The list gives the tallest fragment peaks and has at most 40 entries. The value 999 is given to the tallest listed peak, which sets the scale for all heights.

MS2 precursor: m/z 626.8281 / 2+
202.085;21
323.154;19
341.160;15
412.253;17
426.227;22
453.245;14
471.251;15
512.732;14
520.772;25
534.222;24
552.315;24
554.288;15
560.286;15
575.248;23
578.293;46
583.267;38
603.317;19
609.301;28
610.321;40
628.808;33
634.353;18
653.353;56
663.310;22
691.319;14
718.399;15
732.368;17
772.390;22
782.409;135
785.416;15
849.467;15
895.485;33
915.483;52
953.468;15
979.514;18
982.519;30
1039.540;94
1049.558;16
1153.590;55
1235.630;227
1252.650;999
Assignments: prec 1252.65, y5 782.41, y8 1039.54, y4 653.35, y9 1153.59, b8 915.48, b6-NH3 583.27, y6 895.49, y7 982.52, y3 552.32, b5 471.25, b5-H2O 453.25
Possible identities:
* VNGSLETK(hib)YR - 90%
Modifications: hydroxyisobutyrylation on K8
Molecular formula: C54H89N15O19
Theoretical neutral mass: 1251.6459 Da
Precursor mass error: -3.4 ppm
Share of listed intensity explained: 66%
Cleavages seen: 8 of 9
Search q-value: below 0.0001
Precursor neutral mass: 1251.642 Da

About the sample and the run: The sample was taken from Mus musculus. Sample conditions: material: kidney. The protease used was trypsin. The peptides were measured on timsTOF Pro. Fragment m/z values are singly charged equivalents where a charge could be assigned, and as recorded otherwise.